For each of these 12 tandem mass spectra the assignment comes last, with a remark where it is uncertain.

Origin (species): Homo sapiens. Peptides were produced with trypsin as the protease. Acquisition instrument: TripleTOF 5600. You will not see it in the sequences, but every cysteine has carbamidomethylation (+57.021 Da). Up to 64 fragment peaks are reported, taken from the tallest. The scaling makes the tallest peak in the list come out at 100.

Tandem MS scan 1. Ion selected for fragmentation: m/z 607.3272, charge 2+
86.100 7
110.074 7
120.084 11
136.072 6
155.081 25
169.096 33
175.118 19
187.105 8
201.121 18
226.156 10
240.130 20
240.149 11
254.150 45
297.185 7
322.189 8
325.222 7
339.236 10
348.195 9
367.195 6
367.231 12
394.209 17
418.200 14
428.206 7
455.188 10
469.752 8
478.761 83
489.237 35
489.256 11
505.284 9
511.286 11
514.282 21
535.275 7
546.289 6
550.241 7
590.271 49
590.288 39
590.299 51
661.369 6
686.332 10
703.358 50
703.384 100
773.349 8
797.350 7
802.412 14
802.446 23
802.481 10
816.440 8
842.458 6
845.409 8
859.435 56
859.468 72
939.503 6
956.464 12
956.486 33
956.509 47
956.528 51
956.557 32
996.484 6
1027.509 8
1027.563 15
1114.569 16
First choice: VSAPGVLTAQDR (prob. 0.99)
Monoisotopic mass: 1212.6463 Da
Precursor mass error: -5.3 ppm
Cleavages seen: 10 of 11
Ions assigned:
175.118  y1 +R
418.200  y3 +QD
489.237  y4 +A
590.288  y5 +T
703.384  y6 +L
802.446  y7 +V
859.468  y8 +G
956.509  y9 +P
478.761  y9 2+
1027.563  y10 +A
514.282  y10 2+
1114.569  y11 +S
187.105  b2 +VS
511.286  b6
939.503  y9-NH3
469.752  y9-H2O 2+
505.284  y10-H2O 2+
169.096  b2-H2O
240.130  b3-H2O
394.209  b5-H2O
155.081  internal PG
254.150  internal PGV
367.231  internal PGVL

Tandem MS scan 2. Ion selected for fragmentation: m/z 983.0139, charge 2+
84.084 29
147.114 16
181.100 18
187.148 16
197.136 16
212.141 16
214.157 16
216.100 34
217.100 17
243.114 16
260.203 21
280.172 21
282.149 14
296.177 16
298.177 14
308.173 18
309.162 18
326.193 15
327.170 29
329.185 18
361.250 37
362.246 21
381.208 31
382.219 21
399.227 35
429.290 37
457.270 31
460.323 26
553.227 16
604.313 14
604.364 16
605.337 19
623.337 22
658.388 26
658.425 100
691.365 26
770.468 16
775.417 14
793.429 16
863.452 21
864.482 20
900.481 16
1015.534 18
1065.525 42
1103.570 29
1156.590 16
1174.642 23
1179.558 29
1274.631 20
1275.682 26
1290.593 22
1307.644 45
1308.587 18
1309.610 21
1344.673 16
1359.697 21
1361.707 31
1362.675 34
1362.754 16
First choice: KSQIFSTASDNQPTVTIK (prob. 0.99)
Monoisotopic mass: 1964.0215 Da
Precursor mass error: -4.2 ppm
Cleavages seen: 10 of 17
Ions assigned:
147.114  y1 +K
361.250  y3 +TI
658.425  y6 +PTV
1015.534  y9 +DNQ
1361.707  y13
457.270  b4
691.365  b6 +FS
863.452  b8 +TA
1065.525  b10 +SD
1179.558  b11 +N
1307.644  b12 +Q
1156.590  y11-NH3
1344.673  y13-NH3
327.170  b3-NH3
1290.593  b12-NH3
298.177  internal PTV
329.185  internal SQI
399.227  internal PTVT

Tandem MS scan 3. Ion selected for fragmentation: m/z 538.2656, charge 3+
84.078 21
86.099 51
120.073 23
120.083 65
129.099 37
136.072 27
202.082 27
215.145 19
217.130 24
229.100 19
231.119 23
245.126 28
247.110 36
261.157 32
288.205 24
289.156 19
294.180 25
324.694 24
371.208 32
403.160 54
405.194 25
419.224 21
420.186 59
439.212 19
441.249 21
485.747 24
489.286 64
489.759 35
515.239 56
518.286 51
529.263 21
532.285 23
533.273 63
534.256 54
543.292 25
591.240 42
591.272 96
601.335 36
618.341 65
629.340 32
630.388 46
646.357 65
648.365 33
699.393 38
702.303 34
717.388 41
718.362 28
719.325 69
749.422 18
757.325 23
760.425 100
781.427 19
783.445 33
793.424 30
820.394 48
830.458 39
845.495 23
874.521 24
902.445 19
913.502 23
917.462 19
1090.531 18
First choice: QYQLLFTQGSGENK (prob. 0.99)
Monoisotopic mass: 1611.7893 Da
Precursor mass error: -8.9 ppm
Cleavages seen: 8 of 13
Ions assigned:
261.157  y2 +NK
534.256  y5 +SGE
591.272  y6 +G
719.325  y7 +Q
820.394  y8 +T
420.186  b3 +QYQ
533.273  b4 +L
646.357  b5 +L
793.424  b6 +F
702.303  y7-NH3
403.160  b3-NH3
629.340  b5-NH3
202.082  internal GSG
86.099  imm L/I
120.083  imm F

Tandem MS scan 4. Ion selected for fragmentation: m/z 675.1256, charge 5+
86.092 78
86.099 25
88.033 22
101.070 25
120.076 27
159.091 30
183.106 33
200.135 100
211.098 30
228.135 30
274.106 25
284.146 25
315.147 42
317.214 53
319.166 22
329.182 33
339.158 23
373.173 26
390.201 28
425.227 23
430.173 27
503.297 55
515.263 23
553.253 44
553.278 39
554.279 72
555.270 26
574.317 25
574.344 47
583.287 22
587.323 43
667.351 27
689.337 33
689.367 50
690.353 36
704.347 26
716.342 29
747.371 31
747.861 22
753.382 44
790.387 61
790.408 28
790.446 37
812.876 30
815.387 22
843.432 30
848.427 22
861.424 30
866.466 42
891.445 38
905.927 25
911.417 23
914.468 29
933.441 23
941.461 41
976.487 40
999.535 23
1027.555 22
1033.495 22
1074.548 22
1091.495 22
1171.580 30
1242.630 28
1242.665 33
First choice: NLSQILSDREEIAHNMQSTLDDATDAWGIK (prob. 0.90)
Monoisotopic mass: 3370.6099 Da
Precursor mass error: -5.4 ppm
Cleavages seen: 9 of 29
Ions assigned:
317.214  y3 +GIK
503.297  y4 +W
574.344  y5 +A
689.367  y6 +D
790.408  y7 +T
976.487  y9 +DA
1091.495  y10 +D
228.135  b2 +NL
1027.555  b9
861.424  b23 3+
933.441  b25 3+ +TD
843.432  y8-H2O
315.147  internal AWG
329.182  internal LSQ
430.173  internal DAWG
86.099  imm L/I
101.070  imm Q
159.091  imm W

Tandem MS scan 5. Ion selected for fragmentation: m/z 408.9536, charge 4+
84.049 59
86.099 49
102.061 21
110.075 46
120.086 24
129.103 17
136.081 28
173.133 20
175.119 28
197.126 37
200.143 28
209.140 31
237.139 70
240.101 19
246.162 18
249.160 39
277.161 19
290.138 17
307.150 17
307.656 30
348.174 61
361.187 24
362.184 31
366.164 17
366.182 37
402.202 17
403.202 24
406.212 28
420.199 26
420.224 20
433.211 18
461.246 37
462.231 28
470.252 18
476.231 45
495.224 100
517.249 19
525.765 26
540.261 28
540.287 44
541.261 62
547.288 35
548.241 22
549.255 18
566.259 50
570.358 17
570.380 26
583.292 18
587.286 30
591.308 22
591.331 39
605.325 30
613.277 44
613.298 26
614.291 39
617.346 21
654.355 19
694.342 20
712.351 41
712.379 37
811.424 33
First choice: HVEEAQQVVHWDR (prob. 0.99)
Monoisotopic mass: 1631.7805 Da
Precursor mass error: +3.0 ppm
Cleavages seen: 10 of 12
Ions assigned:
175.119  y1 +R
476.231  y3 +WD
613.277  y4 +H
307.150  y4 2+
712.351  y5 +V
811.424  y6 +V
406.212  y6 2+
470.252  y7 2+ +Q
237.139  b2 +HV
366.182  b3 +E
495.224  b4 +E
566.259  b5 +A
694.342  y5-H2O
461.246  y7-H2O 2+
525.765  y8-NH3 2+
348.174  b3-H2O
548.241  b5-H2O
209.140  a2
110.075  imm H

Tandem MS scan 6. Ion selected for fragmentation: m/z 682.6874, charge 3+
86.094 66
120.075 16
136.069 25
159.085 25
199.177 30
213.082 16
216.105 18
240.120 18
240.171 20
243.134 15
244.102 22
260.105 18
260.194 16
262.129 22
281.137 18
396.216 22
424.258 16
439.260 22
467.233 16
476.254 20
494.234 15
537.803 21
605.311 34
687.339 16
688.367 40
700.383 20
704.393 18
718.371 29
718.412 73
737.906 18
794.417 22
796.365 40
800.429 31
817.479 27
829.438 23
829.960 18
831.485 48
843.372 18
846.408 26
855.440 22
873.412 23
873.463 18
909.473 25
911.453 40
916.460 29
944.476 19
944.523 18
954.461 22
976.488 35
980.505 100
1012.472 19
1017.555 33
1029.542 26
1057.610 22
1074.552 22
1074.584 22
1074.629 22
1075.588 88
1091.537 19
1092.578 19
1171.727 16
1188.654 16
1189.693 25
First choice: ILVCGGDGTVGWILETIDK (prob. 0.90)
Monoisotopic mass: 2045.0503 Da
Precursor mass error: -4.9 ppm
Cleavages seen: 6 of 18
Ions assigned:
605.311  y5
718.412  y6 +L
831.485  y7 +I
1017.555  y8 +W
1074.584  y9 +G
537.803  y9 2+
873.412  b9
700.383  y6-H2O
954.461  b10-H2O
199.177  a2
86.094  imm L/I

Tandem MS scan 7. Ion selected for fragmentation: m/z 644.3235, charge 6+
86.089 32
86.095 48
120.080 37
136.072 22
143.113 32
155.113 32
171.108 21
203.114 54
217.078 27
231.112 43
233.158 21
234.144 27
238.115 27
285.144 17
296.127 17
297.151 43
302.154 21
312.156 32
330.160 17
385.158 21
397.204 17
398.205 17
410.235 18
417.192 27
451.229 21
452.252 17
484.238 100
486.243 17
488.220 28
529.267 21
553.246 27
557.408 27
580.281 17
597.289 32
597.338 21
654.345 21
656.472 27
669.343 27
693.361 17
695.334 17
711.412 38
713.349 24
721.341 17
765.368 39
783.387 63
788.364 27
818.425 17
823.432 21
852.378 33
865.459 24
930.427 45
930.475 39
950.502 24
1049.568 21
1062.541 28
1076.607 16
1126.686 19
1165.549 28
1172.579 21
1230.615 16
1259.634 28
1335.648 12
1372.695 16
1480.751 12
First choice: VMAVDALASSHPLSTPASEINTPAQISELFDAISYSK (prob. 0.90)
Monoisotopic mass: 3859.9190 Da
Precursor mass error: -5.6 ppm
Cleavages seen: 11 of 36
Ions assigned:
234.144  y2 +SK
397.204  y3 +Y
484.238  y4 +S
783.387  y7 +DAI
930.475  y8 +F
1172.579  y10 +EL
1259.634  y11 +S
1372.695  y12 +I
231.112  b2 +VM
302.154  b3 +A
1480.751  b15
765.368  y7-H2O
398.205  internal TPAQ
410.235  internal PAQI
86.095  imm L/I
120.080  imm F

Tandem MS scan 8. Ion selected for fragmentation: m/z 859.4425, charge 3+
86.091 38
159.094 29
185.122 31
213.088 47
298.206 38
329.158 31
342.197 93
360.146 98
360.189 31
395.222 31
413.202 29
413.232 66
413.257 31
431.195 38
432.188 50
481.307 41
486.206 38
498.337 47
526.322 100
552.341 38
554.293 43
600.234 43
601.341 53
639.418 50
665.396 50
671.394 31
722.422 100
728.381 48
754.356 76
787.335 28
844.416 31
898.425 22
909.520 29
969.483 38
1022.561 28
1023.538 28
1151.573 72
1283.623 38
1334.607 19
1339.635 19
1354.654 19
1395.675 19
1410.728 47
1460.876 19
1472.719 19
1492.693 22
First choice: LDLIAIPDFAPGAMENWGLITYR (prob. 0.90)
Monoisotopic mass: 2575.3145 Da
Precursor mass error: -3.4 ppm
Cleavages seen: 7 of 22
Ions assigned:
665.396  y5
722.422  y6 +G
1022.561  y8 +NW
1151.573  y9 +E
969.483  y17 2+
342.197  b3 +LDL
526.322  b5 +IA
639.418  b6 +I
431.195  internal PDFA
486.206  internal PGAME
159.094  imm W

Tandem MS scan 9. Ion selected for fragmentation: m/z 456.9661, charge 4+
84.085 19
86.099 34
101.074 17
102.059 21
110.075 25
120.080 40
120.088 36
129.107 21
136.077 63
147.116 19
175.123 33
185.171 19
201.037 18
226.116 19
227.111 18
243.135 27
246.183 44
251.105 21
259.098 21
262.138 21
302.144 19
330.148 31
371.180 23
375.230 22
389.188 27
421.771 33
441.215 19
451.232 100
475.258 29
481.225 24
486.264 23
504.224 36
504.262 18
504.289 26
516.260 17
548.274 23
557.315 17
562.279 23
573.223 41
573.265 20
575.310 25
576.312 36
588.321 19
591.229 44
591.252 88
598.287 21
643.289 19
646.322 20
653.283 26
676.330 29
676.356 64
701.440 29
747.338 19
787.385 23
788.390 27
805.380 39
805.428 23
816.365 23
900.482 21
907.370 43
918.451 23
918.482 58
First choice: KMEDSVGCLETAEEVK (prob. 0.99)
Monoisotopic mass: 1823.8281 Da
Precursor mass error: +3.9 ppm
Cleavages seen: 9 of 15
Ions assigned:
147.116  y1 +K
246.183  y2 +V
375.230  y3 +E
575.310  y5 +AE
676.356  y6 +T
918.482  y8 +LE
389.188  b3 +KME
591.252  b5 +DS
747.338  b7 +VG
907.370  b8 +C
787.385  y7-H2O
451.232  y8-NH3 2+
371.180  b3-H2O
86.099  imm L/I

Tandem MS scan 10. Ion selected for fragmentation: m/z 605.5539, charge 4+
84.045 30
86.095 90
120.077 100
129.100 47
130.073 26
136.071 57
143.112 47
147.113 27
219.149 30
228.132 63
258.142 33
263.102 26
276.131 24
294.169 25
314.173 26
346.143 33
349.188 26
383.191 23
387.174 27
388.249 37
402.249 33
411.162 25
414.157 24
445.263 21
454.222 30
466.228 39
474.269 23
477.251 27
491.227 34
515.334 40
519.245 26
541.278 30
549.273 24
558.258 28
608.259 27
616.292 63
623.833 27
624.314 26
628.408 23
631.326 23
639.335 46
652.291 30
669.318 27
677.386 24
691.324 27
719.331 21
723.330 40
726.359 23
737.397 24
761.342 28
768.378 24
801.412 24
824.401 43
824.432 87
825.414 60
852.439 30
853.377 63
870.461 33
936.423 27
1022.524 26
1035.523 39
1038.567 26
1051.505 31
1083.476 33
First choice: AVTGYRDPYTEQTISLFQAMK (prob. 0.90)
Monoisotopic mass: 2418.1889 Da
Precursor mass error: -1.0 ppm
Cleavages seen: 7 of 20
Ions assigned:
147.113  y1 +K
349.188  y3 +AM
477.251  y4 +Q
624.314  y5 +F
737.397  y6 +L
824.432  y7 +S
1038.567  y9 +TI
691.324  b12 2+
129.100  y1-H2O
639.335  y11-H2O 2+
631.326  b6-NH3
84.045  imm E-H2O
86.095  imm L/I

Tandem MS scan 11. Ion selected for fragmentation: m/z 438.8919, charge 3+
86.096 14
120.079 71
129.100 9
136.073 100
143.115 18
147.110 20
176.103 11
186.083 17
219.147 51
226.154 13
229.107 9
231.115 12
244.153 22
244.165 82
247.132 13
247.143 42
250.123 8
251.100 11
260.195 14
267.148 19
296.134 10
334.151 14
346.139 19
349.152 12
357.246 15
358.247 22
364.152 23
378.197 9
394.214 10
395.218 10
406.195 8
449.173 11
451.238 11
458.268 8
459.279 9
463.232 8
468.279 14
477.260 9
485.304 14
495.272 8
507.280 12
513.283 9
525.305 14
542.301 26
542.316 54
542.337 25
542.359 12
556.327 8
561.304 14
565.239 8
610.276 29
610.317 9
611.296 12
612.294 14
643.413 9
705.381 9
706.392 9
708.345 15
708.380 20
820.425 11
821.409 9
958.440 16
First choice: VFFTDYGQIPK (prob. 0.99)
Monoisotopic mass: 1313.6656 Da
Precursor mass error: -8.9 ppm
Cleavages seen: 9 of 10
Ions assigned:
147.110  y1 +K
244.165  y2 +P
357.246  y3 +I
485.304  y4 +Q
542.337  y5 +G
705.381  y6 +Y
820.425  y7 +D
247.143  b2 +VF
394.214  b3 +F
610.276  b5 +TD
958.440  b8 +YGQ
226.154  y2-H2O
468.279  y4-NH3
525.305  y5-NH3
219.147  a2
346.139  internal FTD-H2O
349.152  internal YGQ
364.152  internal FTD
86.096  imm L/I
120.079  imm F
136.073  imm Y

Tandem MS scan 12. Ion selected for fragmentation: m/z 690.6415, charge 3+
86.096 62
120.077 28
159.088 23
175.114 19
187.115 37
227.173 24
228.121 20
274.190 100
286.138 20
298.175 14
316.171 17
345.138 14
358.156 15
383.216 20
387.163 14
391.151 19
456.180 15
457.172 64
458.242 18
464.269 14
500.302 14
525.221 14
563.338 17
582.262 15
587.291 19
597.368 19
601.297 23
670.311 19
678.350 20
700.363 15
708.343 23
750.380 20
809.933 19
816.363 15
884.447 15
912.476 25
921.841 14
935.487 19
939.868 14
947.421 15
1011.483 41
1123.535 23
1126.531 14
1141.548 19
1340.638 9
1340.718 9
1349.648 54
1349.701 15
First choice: [+42.0106]-GQNDLMGTAEDFADQFLR (prob. 0.60)
Ions assigned:
563.338  y4
678.350  y5 +D
1011.483  y8 +DFA
457.172  b4
86.096  imm L/I